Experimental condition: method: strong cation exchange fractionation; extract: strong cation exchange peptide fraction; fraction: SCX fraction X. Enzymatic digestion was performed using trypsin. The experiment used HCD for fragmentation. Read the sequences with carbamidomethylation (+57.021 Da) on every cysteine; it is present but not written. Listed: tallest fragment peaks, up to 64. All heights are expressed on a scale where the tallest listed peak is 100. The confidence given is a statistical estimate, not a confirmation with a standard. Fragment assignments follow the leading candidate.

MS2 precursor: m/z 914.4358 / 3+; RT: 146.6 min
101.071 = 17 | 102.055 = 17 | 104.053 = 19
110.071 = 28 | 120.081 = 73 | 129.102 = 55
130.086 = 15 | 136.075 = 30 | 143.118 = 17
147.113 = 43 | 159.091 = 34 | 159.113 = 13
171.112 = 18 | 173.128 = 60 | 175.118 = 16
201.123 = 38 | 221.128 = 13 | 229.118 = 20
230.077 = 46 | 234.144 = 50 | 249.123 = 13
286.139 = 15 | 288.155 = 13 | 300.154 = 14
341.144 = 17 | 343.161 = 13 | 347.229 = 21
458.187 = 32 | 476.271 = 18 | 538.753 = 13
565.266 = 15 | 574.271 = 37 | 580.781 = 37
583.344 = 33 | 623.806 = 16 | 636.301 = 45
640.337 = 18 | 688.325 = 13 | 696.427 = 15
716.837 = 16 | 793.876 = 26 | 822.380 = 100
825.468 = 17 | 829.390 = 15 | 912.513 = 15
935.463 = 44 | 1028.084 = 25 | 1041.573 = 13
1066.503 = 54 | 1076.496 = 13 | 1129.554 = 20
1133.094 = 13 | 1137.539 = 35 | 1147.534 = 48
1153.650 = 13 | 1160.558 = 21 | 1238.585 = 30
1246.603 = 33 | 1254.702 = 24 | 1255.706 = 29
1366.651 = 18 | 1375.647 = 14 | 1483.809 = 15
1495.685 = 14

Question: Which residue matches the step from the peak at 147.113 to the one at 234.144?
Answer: Gap of 87.031 observed, consistent with residue mass 87.032 for serine (S).

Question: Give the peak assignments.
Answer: 147.113 [y1 +K], 234.144 [y2 +S], 347.229 [y3 +L], 476.271 [y4 +E], 636.301 [y5 +C], 822.380 [y6 +W], 935.463 [y7 +L], 1066.503 [y8 +M], 1137.539 [y9 +A], 1238.585 [y10 +T], 1366.651 [y12 +GA], 1495.685 [y13 +E], 249.123 [b2 +FT], 1076.496 [b9], 538.753 [b9++], 1147.534 [b10 +A], 574.271 [b10++], 1246.603 [b11 +V], 623.806 [b11++], 1375.647 [b12 +E], 688.325 [b12++], 716.837 [b13++ +G], 129.102 [y1-H2O], 130.086 [y1-NH3], 565.266 [b10-H2O++], 793.876 [b15-H2O++], 829.390 [b16-H2O++], 221.128 [a2], 143.118 [internal-GL-CO], 171.112 [internal-GL], 173.128 [internal-LS-CO], 201.123 [internal-LS], 229.118 [internal-VE], 286.139 [internal-VEG], 300.154 [internal-EGL], 102.055 [imm. E], 104.053 [imm. M], 120.081 [imm. F], 159.091 [imm. W]

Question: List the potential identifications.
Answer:
1. FTEGLRNEEAVEGATAMLWCELSK (secure, 99%)

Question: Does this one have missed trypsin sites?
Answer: 1 found, after R6.

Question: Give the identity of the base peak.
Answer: Peak at m/z 822.380, assigned y6: the last 6 residues (WCELSK), charge 1+.

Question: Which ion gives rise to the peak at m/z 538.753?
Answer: m/z: 538.753 | Ion: b9++ | Description: the first 9 residues (FTEGLRNEE), charge 2+

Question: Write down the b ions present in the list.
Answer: b2, b9, b10, b11, b12 and b13.